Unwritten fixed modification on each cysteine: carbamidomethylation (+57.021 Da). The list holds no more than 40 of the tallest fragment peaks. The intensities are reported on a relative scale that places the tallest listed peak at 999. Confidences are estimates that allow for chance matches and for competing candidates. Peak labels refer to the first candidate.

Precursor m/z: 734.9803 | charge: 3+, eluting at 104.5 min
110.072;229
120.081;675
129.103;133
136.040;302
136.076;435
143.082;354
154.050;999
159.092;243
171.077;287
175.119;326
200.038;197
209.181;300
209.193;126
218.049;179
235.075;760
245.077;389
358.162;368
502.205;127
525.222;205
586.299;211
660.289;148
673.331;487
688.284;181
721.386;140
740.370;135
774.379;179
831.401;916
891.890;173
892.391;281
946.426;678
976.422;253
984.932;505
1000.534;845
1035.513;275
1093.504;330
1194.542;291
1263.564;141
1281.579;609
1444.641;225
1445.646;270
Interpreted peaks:
| m/z | ion |
|---|---|
| 110.07 | imm H |
| 120.08 | imm F |
| 136.08 | imm Y |
| 159.09 | imm W |
| 171.08 | b2-CH4SO |
| 175.12 | y1 |
| 235.08 | b2 |
| 586.30 | y4 |
| 673.33 | y5 |
| 774.38 | y6 |
| 831.40 | y7 |
| 891.89 | y16²⁺ |
| 892.39 | y16²⁺ iso1 |
| 946.43 | y8 |
| 976.42 | y17-NH3²⁺ |
| 984.93 | y17²⁺ |
| 1093.50 | y9 |
| 1194.54 | y10 |
| 1263.56 | y11-H2O |
| 1281.58 | y11 |
| 1444.64 | y12 |
| 1445.65 | y12 iso1 |
Proposed peptides: {"SM[Oxidation]WGGSHYSTFDGTSYTFR": "99%"}
PTMs: oxidation on M2
Calculated mass: 2201.9113 Da
Precursor mass error: +3.5 ppm
Bond coverage: 12 of 18
Protein: Mucin-5B (MUC5B, Q9HC84)

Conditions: In terms of species, the sample is from Homo sapiens. Experimental condition: material: stimulated saliva; extract: LysC and trypsin digest; method: nano-LC C18 reversed phase, Q Exactive HF, top12 DDA HCD. Peptide fragmentation: HCD.